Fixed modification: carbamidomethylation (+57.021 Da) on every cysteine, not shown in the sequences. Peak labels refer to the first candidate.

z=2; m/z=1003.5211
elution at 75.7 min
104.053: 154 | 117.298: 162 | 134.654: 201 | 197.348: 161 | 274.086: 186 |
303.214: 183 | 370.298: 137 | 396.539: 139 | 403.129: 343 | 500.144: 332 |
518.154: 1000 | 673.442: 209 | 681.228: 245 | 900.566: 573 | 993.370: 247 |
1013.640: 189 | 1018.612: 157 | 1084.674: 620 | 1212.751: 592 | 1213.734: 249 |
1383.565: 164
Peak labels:
y2 +RK	303.214
y6	673.442
y8 +NI	900.566
y9 +L	1013.640
y10 +A	1084.674
y11 +Q	1212.751
b2 +[Formyl]-NM	274.086
b3 +E	403.129
b4 +D	518.154
b5 +Y	681.228
b4-H2O	500.144
immonium M	104.053
Interpretation: [Formyl]-NMEDYLQALNISLAVRK
Match confidence: highly likely, 90%
Mods: formylation on the N-terminus | Formula: C87H144N24O28S | Monoisotopic mass: 2005.0303 Da | Precursor error: -1.3 ppm | Matched intensity: 74% | Cleavages seen: 10 of 16 | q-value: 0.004 | Protein match: Retinol-binding protein 5 (RBP5, P82980) | Position in protein: 16-32 | Organism: Homo sapiens | Precursor neutral mass: 2005.028 Da

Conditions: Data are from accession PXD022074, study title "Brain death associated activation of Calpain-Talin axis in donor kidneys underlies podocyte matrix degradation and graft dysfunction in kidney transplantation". In terms of species, the sample is from Homo sapiens. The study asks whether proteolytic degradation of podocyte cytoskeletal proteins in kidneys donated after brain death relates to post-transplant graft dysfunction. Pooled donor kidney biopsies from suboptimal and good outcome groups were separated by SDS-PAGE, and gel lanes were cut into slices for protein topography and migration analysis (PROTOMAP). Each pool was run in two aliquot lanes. The sample: run type: fraction series; material: kidney cortex biopsy, pooled; fraction: gel slice 22. Protease: trypsin. For these measurements the instrument was Q Exactive HF.